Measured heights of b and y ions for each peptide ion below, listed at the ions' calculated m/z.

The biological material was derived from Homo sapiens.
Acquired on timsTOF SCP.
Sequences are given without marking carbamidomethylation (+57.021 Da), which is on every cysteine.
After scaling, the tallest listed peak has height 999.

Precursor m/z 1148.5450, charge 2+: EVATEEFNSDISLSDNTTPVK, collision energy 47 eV
BEGIN PEAKS
- 300.155 422 [b3]
- 343.234 999 [y3]
- 401.203 839 [b4]
- 444.282 748 [y4]
- 530.246 708 [b5]
- 545.329 525 [y5]
- 659.288 999 [b6]
- 659.372 57 [y6]
- 774.399 303 [y7]
- 806.357 337 [b7]
- 861.431 400 [y8]
- 920.400 445 [b8]
- 974.515 325 [y9]
- 1007.432 508 [b9]
- 1061.547 331 [y10]
- 1122.459 548 [b10]
- 1174.631 480 [y11]
- 1235.543 388 [b11]
- 1289.658 274 [y12]
- 1322.575 68 [b12]
END PEAKS

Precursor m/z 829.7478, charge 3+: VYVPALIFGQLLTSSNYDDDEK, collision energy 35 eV
BEGIN PEAKS
- 263.139 999 [b2]
- 362.207 767 [b3]
- 459.260 337 [b4]
- 621.236 200 [y5]
- 643.381 715 [b6]
- 643.773 967 [y11 2+]
- 756.465 967 [b7]
- 898.342 641 [y7]
- 985.375 568 [y8]
- 1072.406 883 [y9]
- 1173.454 547 [y10]
- 1201.698 442 [b11]
END PEAKS

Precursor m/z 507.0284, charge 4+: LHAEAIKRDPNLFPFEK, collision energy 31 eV
BEGIN PEAKS
- 251.150 227 [b2]
- 276.155 342 [y2]
- 322.187 255 [b3]
- 423.224 662 [y3]
- 451.230 255 [b4]
- 517.791 247 [b9 2+]
- 520.277 999 [y4]
- 522.267 185 [b5]
- 566.317 332 [b10 2+]
- 623.339 320 [b11 2+]
- 635.351 240 [b6]
- 667.345 212 [y5]
- 763.446 190 [b7]
- 787.938 242 [y13 2+]
END PEAKS

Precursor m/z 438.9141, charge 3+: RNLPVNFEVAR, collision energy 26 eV
BEGIN PEAKS
- 345.224 632 [y3]
- 384.235 859 [b3]
- 466.253 616 [y8 2+]
- 474.267 313 [y4]
- 535.293 378 [b9 2+]
- 580.357 999 [b5]
- 621.336 362 [y5]
- 694.399 556 [b6]
- 735.378 464 [y6]
END PEAKS

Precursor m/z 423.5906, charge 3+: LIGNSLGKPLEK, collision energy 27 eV
BEGIN PEAKS
- 336.208 619 [y6 2+]
- 389.239 333 [y3]
- 486.292 125 [y4]
- 493.287 559 [y9 2+]
- 578.340 779 [y11 2+]
- 671.409 999 [y6]
- 871.525 327 [y8]
- 985.568 285 [y9]
END PEAKS

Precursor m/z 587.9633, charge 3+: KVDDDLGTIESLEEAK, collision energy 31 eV
BEGIN PEAKS
- 218.150 588 [y2]
- 347.193 613 [y3]
- 458.225 373 [b4]
- 476.235 658 [y4]
- 573.251 765 [b5]
- 589.319 386 [y5]
- 676.351 538 [y6]
- 686.336 386 [b6]
- 708.349 341 [b13 2+]
- 743.357 398 [b7]
- 805.394 696 [y7]
- 808.388 550 [b15 2+]
- 844.405 999 [b8]
- 918.478 354 [y8]
- 957.489 474 [b9]
END PEAKS

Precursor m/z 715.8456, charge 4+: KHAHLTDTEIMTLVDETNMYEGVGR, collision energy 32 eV
BEGIN PEAKS
- 232.140 243 [y2]
- 331.209 352 [y3]
- 340.672 98 [y6 2+]
- 388.230 300 [y4]
- 402.212 221 [b7 2+]
- 406.192 216 [y7 2+]
- 463.213 190 [y8 2+]
- 474.257 247 [b4]
- 513.737 168 [y9 2+]
- 517.257 999 [b9 2+]
- 517.273 321 [y5]
- 573.799 232 [b10 2+]
- 578.259 162 [y10 2+]
- 587.341 142 [b5]
- 639.319 227 [b11 2+]
- 680.336 286 [y6]
- 685.306 254 [y12 2+]
- 688.389 247 [b6]
- 689.843 267 [b12 2+]
- 746.385 352 [b13 2+]
- 792.372 236 [y14 2+]
- 795.919 129 [b14 2+]
- 803.416 177 [b7]
- 811.377 98 [y7]
- 853.433 181 [b15 2+]
- 857.892 135 [y15 2+]
- 904.464 140 [b8]
- 917.954 133 [b16 2+]
- 925.420 188 [y8]
- 968.478 243 [b17 2+]
- 1025.499 155 [b18 2+]
- 1026.467 234 [y9]
- 1033.506 105 [b9]
- 1091.019 133 [b19 2+]
- 1146.590 72 [b10]
- 1155.510 114 [y10]
- 1277.631 39 [b11]
END PEAKS

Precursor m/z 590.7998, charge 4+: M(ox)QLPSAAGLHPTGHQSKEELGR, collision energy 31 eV
BEGIN PEAKS
- 232.140 576 [y2]
- 276.101 278 [b2]
- 389.185 999 [b3]
- 409.722 820 [y7 2+]
- 474.267 331 [y4]
- 542.281 635 [y9 2+]
- 570.791 734 [y10 2+]
- 603.310 622 [y5]
- 621.315 800 [y11 2+]
- 669.842 854 [y12 2+]
- 731.405 615 [y6]
- 738.371 596 [y13 2+]
- 818.437 496 [y7]
- 823.424 854 [y15 2+]
- 937.977 668 [y18 2+]
- 946.495 576 [y8]
- 986.503 463 [y19 2+]
- 1241.623 562 [y11]
- 1338.676 450 [y12]
END PEAKS

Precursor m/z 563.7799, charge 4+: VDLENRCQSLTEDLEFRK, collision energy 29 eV
BEGIN PEAKS
- 346.708 938 [y5 2+]
- 450.282 808 [y3]
- 468.743 618 [y7 2+]
- 579.325 488 [y4]
- 619.325 732 [y10 2+]
- 683.354 984 [y11 2+]
- 692.409 999 [y5]
- 807.436 739 [y6]
- 887.404 320 [b7]
- 936.479 374 [y7]
END PEAKS